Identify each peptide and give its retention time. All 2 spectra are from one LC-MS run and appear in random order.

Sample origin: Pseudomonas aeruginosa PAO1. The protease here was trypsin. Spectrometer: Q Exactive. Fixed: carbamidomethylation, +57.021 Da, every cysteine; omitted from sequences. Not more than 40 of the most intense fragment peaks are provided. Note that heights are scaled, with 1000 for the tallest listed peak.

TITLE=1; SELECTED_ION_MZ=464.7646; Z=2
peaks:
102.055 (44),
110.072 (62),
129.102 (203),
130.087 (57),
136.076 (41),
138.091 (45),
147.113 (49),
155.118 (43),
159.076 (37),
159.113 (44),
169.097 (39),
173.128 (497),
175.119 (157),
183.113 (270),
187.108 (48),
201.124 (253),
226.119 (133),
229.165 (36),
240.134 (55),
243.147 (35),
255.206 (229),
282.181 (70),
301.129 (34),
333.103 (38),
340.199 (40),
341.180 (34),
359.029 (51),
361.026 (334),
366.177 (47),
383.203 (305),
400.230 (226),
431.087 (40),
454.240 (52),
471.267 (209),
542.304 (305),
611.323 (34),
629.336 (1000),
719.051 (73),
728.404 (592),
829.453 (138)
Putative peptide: VTVSAAPQR - very strong, 99%
Marked peaks:
ion	m/z
y6	629.336
y7	728.404
a2	173.128
y3-17	383.203
y5	542.304
b2-18	183.113
b2	201.124
y3	400.230
y4	471.267
y1	175.119
y8	829.453
internal PQ	226.119
b3-18	282.181
internal AAP	240.134
y4-17	454.240
internal VS	187.108
internal VS-28	159.113
internal AP	169.097
internal SA	159.076
y6-18	611.323
Retention time: 13.7 min

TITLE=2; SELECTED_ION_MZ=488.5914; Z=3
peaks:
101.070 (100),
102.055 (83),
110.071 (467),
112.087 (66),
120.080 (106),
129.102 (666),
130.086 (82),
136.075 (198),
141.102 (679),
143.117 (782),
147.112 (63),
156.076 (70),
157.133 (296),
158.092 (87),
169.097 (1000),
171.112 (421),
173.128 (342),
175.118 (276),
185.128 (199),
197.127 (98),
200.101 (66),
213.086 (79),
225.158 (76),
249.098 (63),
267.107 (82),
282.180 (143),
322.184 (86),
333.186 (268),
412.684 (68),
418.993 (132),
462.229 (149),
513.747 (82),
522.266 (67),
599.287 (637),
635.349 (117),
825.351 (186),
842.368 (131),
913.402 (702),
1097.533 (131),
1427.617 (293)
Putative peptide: GLVPAIAQDHETGR - very strong, 99%
Marked peaks:
ion	m/z
internal PA	169.097
a2	143.117
y8	913.402
internal PA-28	141.102
y5	599.287
imm H	110.071
b2	171.112
internal AI-28	157.133
y1	175.118
y3	333.186
internal AI	185.128
y7-17	825.351
y4	462.229
internal PAI	282.180
y7	842.368
y10	1097.533
imm Q	101.070
internal VP	197.127
y1-17	158.092
imm E	102.055
internal HE	267.107
y9^2+	513.747
y7-18^2+	412.684
internal AQ	200.101
imm R-17	112.087
internal HE-18	249.098
Retention time: 24.6 min